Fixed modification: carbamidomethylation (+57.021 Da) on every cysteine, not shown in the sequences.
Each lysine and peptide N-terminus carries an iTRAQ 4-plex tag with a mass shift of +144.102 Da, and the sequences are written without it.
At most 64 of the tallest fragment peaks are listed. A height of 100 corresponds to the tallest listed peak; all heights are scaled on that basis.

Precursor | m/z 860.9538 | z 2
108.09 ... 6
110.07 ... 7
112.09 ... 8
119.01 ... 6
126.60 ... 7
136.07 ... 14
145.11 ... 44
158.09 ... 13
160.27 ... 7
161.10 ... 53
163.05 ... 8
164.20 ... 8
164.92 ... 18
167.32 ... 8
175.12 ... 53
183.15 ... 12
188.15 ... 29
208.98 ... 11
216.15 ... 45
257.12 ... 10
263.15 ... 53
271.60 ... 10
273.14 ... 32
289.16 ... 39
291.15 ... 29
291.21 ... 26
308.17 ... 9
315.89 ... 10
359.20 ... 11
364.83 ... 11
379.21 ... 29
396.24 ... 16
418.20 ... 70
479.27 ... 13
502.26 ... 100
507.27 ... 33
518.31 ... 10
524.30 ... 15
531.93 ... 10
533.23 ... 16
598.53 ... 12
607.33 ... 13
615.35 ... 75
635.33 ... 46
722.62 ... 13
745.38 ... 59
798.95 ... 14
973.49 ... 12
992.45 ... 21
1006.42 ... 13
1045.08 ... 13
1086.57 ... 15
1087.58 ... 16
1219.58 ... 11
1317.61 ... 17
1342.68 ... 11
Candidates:
1) AYQQILDVLDENR (99%)
Mods: only the fixed ones; Molecular formula: C72[13C]3H121N20[15N]O25; Precursor mass error: +1.0 ppm; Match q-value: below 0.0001; Organism: Mus musculus; Neutral mass: 1719.893 Da
Assignments:
mz,ion
418.20,y3
745.38,y6
175.12,y1
635.33,b4
216.15,b1
145.11,whole tag
289.16,y2
507.27,b3
188.15,a1
379.21,b2
533.23,y4
1087.58,y9 iso1
1086.57,y9
136.07,imm(Y)
158.09,y1-NH3
607.33,a4
479.27,a3
973.49,y8
1342.68,y11
112.09,imm(R-NH3)

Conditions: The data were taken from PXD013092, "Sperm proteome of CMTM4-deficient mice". The sample was sourced from Mus musculus. Conditions of this sample: material: sperm; itraq mix: Cmtm4 knockout and wild type. Proteins were subjected to digestion with trypsin. Recorded on Q Exactive.